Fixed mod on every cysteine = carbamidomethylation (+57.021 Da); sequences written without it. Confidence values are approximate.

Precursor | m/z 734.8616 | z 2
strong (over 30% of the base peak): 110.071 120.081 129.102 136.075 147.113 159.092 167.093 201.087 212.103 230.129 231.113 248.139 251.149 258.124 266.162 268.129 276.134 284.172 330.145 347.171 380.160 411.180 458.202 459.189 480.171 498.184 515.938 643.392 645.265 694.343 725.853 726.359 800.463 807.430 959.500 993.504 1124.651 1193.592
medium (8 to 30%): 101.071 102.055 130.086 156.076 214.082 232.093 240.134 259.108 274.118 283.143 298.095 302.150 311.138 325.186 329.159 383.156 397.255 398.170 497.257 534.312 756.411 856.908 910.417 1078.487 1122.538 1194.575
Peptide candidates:
1. QFAEWICHLHK - firm
Elemental formula: C68H97N19O16S
Precursor error: +0.3 ppm
From protein: Exosome RNA helicase MTR4 (MTREX, P42285)
Protein positions: 291-301
Species: Homo sapiens
Precursor neutral mass: 1467.709 Da
Order not shown by the fragments: Q1-F2
Fragment ions: 101.071 is a1, 102.055 is E immonium, 110.071 is H immonium, 120.081 is F immonium, 129.102 is y1-H2O, 130.086 is y1-NH3, 147.113 is y1, 159.092 is W immonium, 201.087 is internal AE, 248.139 is a2, 251.149 is internal HL, 258.124 is b2-H2O, 259.108 is b2-NH3, 266.162 is y2-H2O, 276.134 is b2, 284.172 is y2, 298.095 is internal CH, 329.159 is b3-H2O, 330.145 is b3-NH3, 347.171 is b3, 397.255 is y3, 411.180 is internal ICH, 458.202 is b4-H2O, 459.189 is b4-NH3, 497.257 is y7++, 534.312 is y4, 645.265 is b5-NH3, 694.343 is y5, 725.853 is prec-H2O++, 726.359 is prec-H2O++ 13C, 807.430 is y6, 993.504 is y7, 1122.538 is y8, 1193.592 is y9

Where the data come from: Species of origin: Homo sapiens. Sample conditions: run type: fraction series; strain: HCCLM3; material: cells; health: hepatocellular carcinoma; method: Q Exactive, data-dependent LC-MS/MS. Method used for fragmentation: HCD.